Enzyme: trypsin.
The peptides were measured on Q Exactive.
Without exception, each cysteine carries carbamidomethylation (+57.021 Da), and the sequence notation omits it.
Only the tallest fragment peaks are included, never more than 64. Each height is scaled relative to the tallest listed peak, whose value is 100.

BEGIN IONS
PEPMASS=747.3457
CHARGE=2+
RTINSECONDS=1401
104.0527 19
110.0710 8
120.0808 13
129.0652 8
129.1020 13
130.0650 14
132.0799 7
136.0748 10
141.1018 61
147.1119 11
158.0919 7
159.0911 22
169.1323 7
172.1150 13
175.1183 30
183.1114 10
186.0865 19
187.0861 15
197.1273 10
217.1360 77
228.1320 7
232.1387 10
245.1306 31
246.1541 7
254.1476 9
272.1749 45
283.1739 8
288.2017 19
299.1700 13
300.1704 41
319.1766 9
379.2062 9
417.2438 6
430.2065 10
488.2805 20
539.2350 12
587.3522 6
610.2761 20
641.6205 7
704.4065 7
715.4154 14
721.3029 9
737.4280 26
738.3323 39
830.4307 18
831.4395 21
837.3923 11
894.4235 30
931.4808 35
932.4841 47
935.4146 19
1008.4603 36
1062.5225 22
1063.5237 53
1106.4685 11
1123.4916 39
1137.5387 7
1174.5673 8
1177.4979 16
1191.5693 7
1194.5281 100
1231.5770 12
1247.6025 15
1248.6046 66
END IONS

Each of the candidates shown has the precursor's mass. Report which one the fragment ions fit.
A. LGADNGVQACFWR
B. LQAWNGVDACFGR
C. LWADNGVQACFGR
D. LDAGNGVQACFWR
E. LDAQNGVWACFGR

C; LWADNGVQACFGR.

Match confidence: 0.90
Peak labels: 175.1183 y1, 232.1387 y2, 379.2062 y3, 539.2350 y4, 610.2761 y5, 738.3323 y6, 837.3923 y7, 894.4235 y8, 1008.4603 y9, 1123.4916 y10, 1194.5281 y11, 300.1704 b2, 158.0919 y1-NH3, 721.3029 y6-NH3, 1106.4685 y10-NH3, 1177.4979 y11-NH3, 272.1749 a2, 299.1700 internal-VQA, 120.0808 immonium F, 159.0911 immonium W
Likely interfering peptide: MLGQMTDQVAELR [z=2] - 245.1306 b2, 288.2017 y2, 417.2438 y3, 488.2805 y4, 587.3522 y5, 830.4307 y7, 931.4808 y8, 1062.5225 y9, 1247.6025 y11